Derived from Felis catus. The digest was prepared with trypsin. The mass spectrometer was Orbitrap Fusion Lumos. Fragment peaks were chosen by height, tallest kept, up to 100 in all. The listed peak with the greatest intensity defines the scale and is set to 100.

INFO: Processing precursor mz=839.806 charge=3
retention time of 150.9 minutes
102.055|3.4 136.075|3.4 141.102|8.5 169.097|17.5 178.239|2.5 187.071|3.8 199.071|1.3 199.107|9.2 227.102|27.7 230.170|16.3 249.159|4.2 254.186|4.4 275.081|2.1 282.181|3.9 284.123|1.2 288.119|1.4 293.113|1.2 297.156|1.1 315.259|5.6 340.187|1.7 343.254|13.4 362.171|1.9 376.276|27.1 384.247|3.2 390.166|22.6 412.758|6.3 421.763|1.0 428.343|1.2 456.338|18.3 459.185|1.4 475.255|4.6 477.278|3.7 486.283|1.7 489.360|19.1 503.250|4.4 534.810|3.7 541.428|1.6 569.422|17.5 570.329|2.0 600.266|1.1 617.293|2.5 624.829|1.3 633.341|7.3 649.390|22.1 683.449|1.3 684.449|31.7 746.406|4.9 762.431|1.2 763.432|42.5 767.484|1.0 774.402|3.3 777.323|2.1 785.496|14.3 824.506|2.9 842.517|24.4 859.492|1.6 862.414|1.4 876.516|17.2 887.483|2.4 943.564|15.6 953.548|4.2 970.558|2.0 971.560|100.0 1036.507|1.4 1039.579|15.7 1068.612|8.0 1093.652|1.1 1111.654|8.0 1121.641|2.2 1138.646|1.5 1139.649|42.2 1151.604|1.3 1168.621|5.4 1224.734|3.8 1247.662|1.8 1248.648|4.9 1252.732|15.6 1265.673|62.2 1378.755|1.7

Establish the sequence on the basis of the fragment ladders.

Converting the precursor at m/z 839.806 (3+) to neutral mass gives 2516.396 Da.

Stepping through the y ions from the C-terminus, beginning from water plus a proton (19.018):
y1 376.276: +357.258 = K(+229.16)
y2 489.360: +113.084 = L/I
y3 649.390: +160.030 = C(+57.02)
y4 763.432: +114.042 = N
y5 876.516: +113.084 = L/I
y6 1039.579: +163.063 = Y
y7 1168.621: +129.042 = E
y8 1265.673: +97.052 = P
y9 1378.755: +113.082 = L/I
Beyond the last y ion, up to the whole peptide (MH+): 1138.65 = unidentified residues

b series, N-terminal residue first, counted from a proton (1.007):
b1 343.254: +342.247 = L/I with the terminal +229.16
b2 456.338: +113.084 = L/I
b3 569.422: +113.084 = L/I
b4 684.449: +115.027 = D
b5 785.496: +101.047 = T
b6 842.517: +57.021 = G
b7 971.560: +129.043 = E
b8 1068.612: +97.052 = P
b9 1139.649: +71.037 = A
b10 1252.732: +113.083 = L/I

Record: peptide [+229.1629]-ILIDTGEPAIPEYINC[+57.0215]LK[+229.1629], matched; mass 2516.397 Da, calculated. The mass differences alone cannot distinguish L from I.

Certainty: 99%
Matched peaks: 971.560 b7; 1265.673 y8; 763.432 y4; 1139.649 b9; 684.449 b4; 227.102 int. EP; 376.276 y1; 842.517 b6; 390.166 int. PEY; 649.390 y3; 489.360 y2; 456.338 b2; 569.422 b3; 169.097 int. PA; 876.516 y5; 230.170 intact tag; 1039.579 y6; 943.564 a7; 1252.732 b10; 785.496 b5; 343.254 b1; 199.107 int. EP-CO; 141.102 int. PA-CO; 1111.654 a9; 1068.612 b8; 633.341 y8^2+; 315.259 a1; 1168.621 y7; 1248.648 y8-NH3; 746.406 y4-NH3; 503.250 int. IPEY; 953.548 b7-H2O; 282.181 int. PAI; 1224.734 a10; 187.071 int. GE; 136.075 imm Y; 102.055 imm E; 824.506 b6-H2O; 617.293 int. PEYIN; 1121.641 b9-H2O; 777.323 int. PEYINC[+57.0215]; 275.081 int. NC[+57.0215]; 1247.662 y8-H2O; 1378.755 y9; 340.187 int. IPE; 859.492 y5-NH3; 541.428 a3; 288.119 int. TGE; 1151.604 y7-NH3; 624.829 y8-NH3^2+; 293.113 int. EY; 284.123 int. GEP; 428.343 a2; 767.484 b5-H2O